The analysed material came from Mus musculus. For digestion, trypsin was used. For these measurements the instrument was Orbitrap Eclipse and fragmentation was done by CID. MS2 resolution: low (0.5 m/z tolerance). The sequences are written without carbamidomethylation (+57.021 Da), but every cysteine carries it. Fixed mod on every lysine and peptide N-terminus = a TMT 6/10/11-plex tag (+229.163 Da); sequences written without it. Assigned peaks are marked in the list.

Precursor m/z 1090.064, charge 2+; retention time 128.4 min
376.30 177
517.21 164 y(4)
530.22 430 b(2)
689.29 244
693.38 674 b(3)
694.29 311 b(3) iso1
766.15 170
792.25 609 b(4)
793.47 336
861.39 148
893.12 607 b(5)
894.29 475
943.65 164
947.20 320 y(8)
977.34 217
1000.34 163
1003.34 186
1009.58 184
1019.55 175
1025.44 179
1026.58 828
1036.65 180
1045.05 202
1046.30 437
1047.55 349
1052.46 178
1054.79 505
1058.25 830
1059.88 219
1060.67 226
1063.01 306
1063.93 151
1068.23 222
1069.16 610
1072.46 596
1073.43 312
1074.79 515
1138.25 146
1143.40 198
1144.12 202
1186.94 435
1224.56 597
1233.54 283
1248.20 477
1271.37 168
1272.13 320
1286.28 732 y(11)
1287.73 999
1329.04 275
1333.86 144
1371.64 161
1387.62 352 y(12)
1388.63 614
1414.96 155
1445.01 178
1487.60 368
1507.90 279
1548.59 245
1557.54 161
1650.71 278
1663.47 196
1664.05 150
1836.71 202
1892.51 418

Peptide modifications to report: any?
No modifications to list.

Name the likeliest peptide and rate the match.
1. NWYVTPEITITDNDLR | 0.99

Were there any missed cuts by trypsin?
No missed cleavages.